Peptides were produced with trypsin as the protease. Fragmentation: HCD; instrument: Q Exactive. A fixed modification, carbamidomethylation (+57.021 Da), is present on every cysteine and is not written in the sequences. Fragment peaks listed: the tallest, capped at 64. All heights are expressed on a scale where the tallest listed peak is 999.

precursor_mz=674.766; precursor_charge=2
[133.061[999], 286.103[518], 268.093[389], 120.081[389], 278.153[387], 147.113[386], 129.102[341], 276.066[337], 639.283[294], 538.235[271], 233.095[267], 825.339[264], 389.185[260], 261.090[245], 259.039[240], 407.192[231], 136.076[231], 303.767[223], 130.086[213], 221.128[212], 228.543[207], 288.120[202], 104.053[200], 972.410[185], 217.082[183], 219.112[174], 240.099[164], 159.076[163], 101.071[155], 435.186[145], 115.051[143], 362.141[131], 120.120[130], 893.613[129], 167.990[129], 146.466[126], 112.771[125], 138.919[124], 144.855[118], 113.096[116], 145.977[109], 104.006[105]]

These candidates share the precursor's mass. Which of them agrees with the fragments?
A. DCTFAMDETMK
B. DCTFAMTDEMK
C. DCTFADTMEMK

DCTFADTMEMK, labeled C.

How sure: near certain
Assignments: 147.11 y1 +K, 278.15 y2 +M, 407.19 y3 +E, 538.24 y4 +M, 639.28 y5 +T, 825.34 y7 +AD, 972.41 y8 +F, 276.07 b2 +DC, 129.10 y1-H2O, 130.09 y1-NH3, 389.19 y3-H2O, 288.12 int ADT, 435.19 int TFAD, 104.05 imm M, 120.08 imm F